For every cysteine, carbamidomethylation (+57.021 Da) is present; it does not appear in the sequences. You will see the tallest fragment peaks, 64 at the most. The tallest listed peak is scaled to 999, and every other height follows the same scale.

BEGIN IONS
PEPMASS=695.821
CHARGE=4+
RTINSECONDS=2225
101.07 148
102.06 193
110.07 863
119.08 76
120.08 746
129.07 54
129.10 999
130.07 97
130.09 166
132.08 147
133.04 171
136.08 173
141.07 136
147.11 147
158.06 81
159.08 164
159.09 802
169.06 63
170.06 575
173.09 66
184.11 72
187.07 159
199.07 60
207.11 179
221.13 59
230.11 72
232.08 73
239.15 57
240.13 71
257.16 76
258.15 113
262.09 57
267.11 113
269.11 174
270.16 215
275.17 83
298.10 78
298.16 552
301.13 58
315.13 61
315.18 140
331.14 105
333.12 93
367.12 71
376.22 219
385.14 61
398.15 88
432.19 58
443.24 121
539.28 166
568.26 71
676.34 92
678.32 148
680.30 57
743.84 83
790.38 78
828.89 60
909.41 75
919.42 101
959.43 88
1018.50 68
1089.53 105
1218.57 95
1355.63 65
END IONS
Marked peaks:
y(1) +K: 147.11
y(2) +Q: 275.17
y(3) +T: 376.22
y(4) +Y: 539.28
y(5) +H: 676.34
y(6) +N: 790.38
y(7) +E: 919.42
y(8) +V: 1018.50
y(9) +A: 1089.53
y(10) +E: 1218.57
y(11) +H: 1355.63
y(11)^2: 678.32
y(12)^2 +M: 743.84
y(14)^2 +AV: 828.89
y(16)^2 +TC: 959.43
b(2) +WK: 315.18
b(3) +Q: 443.24
y(1)-H2O: 129.10
y(1)-NH3: 130.09
y(2)-H2O: 257.16
y(2)-NH3: 258.15
b(2)-NH3: 298.16
int(GE-CO): 159.08
int(GE-H2O): 169.06
int(GE): 187.07
int(TQ): 230.11
int(CA): 232.08
int(TC): 262.09
int(HE): 267.11
int(MH): 269.11
int(HY): 301.13
int(QGE): 315.13
int(CAV): 331.14
int(TCA): 333.12
int(MHE): 398.15
int(TCAV): 432.19
Imm-Q: 101.07
Imm-E: 102.06
Imm-H: 110.07
Imm-F: 120.08
Imm-C(cam): 133.04
Imm-Y: 136.08
Imm-W: 159.09
Plausible peptides:
1. WKQGESFTCAVMHEAVENHYTQK - firm
Modified residues: only the fixed ones; Calculated monoisotopic mass: 2779.2483 Da; Intensity explained: 78%; Taxon: Equus caballus; Neutral mass: 2779.255 Da; Residues the ladder does not order: W1-K2, G4-F7, T8-C9, A10-V11

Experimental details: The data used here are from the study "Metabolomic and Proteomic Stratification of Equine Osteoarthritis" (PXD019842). This one is from Equus caballus. The sample: material: synovial fluid; extract: native (no depletion). Protein cleavage by trypsin. The mass spectrometer used for acquisition was Q Exactive.